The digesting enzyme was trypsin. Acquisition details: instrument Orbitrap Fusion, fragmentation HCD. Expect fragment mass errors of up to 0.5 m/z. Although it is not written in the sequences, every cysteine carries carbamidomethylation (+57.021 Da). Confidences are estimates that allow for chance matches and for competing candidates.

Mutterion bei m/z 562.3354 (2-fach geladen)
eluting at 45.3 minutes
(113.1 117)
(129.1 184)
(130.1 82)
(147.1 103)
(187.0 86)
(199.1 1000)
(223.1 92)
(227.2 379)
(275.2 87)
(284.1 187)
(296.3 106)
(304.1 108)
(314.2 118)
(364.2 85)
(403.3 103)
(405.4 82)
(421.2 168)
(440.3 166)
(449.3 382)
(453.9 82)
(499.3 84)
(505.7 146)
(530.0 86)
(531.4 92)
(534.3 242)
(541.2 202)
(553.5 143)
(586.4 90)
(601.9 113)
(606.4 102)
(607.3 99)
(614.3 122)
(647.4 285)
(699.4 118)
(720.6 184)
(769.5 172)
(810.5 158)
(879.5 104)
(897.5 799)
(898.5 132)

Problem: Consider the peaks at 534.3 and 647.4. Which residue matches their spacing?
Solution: With a residue mass of 113.1, leucine or isoleucine (L/I) matches the gap of 113.1.

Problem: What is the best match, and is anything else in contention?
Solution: LLSYLLHHK [firm, 99%]

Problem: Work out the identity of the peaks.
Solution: 129.1 [y1-H2O]; 147.1 [y1]; 199.1 [a2]; 227.2 [b2]; 284.1 [y2]; 314.2 [b3]; 421.2 [y3]; 449.3 [y7++]; 534.3 [y4]; 553.5 [precursor-H2O++]; 647.4 [y5]; 810.5 [y6]; 897.5 [y7]; 898.5 [y7 isotope]

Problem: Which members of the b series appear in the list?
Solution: b2 and b3.